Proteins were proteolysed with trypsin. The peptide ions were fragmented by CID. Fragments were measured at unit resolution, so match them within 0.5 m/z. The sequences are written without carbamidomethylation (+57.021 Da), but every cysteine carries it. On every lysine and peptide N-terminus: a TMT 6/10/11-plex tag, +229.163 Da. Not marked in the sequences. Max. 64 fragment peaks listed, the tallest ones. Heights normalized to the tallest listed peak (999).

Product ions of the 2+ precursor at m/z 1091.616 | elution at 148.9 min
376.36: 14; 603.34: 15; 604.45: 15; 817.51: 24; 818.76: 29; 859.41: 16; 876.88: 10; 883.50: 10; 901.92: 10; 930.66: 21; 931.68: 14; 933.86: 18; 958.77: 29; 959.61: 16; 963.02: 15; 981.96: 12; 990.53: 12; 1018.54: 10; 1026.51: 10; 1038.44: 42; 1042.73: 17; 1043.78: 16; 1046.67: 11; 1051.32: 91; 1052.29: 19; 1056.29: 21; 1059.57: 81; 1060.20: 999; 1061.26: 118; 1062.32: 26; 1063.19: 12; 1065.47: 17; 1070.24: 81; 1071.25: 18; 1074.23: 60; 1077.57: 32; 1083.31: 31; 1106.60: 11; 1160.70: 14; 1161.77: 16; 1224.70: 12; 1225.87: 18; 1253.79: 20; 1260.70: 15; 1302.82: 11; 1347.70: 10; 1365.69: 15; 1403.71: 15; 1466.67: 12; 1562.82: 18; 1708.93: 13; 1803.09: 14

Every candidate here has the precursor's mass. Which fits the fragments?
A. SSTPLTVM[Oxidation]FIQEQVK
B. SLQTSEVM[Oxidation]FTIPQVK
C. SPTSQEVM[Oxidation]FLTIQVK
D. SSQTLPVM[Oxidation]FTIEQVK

Candidate C.

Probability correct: 99%
Peak assignments: 817.51 is y_5, 930.66 is y_6, 931.68 is y_6 isotope, 958.77 is b_7, 959.61 is b_7 isotope, 1059.57 is y_7-H2O